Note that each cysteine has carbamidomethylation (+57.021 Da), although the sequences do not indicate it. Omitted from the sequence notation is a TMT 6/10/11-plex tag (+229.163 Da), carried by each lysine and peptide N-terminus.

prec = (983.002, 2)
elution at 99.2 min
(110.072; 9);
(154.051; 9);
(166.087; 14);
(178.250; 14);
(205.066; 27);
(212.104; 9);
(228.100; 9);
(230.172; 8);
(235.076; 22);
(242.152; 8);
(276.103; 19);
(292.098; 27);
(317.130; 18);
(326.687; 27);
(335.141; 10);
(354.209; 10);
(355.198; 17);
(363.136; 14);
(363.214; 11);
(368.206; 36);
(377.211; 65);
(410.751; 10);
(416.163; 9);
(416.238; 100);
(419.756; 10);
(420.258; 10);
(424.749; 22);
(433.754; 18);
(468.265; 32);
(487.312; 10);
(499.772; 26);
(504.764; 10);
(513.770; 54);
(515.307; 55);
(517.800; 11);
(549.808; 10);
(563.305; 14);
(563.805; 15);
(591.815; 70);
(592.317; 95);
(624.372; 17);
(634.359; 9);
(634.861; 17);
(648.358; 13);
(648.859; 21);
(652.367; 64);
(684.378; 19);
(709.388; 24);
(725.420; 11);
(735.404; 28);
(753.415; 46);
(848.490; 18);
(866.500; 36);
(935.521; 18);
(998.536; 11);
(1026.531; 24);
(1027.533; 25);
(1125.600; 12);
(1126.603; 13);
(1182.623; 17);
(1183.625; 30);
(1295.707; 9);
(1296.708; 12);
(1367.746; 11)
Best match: ADVHTICVGLAASM[+15.9949]GAF
Confidence: 99%
Alternative assignments: none in contention
PTMs: oxidation on M14; Formula: C82[13C]4H138N21[15N]O26S2; Monoisotopic mass: 1963.9699 Da; Explained intensity: 57%; Protein match: ATP-dependent Clp protease proteolytic subunit 2 (clpP2, Q24S49); Residues: 87-103; Measured neutral mass: 1963.989 Da
Fragment matches:
110.07 imm(H)
166.09 y1
230.17 cleaved tag
242.15 int GLA
276.10 int M[+15.9949]GA
292.10 int SM[+15.9949]G
317.13 int CVG
363.14 int ASM[+15.9949]G
416.24 b2
487.31 a3
515.31 b3
563.31 b8++
563.81 b8++ 13C
591.82 b9++
592.32 b9++ 13C
624.37 a4
634.36 b4-H2O
648.36 b10++
652.37 b4
725.42 a5
735.40 b5-H2O
753.42 b5
848.49 b6-H2O
866.50 b6
998.54 a7
1026.53 b7
1027.53 b7 13C
1125.60 b8
1126.60 b8 13C
1182.62 b9
1295.71 b10
1296.71 b10 13C

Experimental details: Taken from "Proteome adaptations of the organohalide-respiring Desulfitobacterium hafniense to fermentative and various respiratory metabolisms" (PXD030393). The biological source of the sample is Desulfitobacterium hafniense DCB-2. The sample: strain: DCB-2; material: cells; extract: OFF-Gel peptide fraction; fraction: 04. Digestion was done with trypsin. The fragmentation method was HCD, and the measurements were made on Orbitrap Fusion Lumos.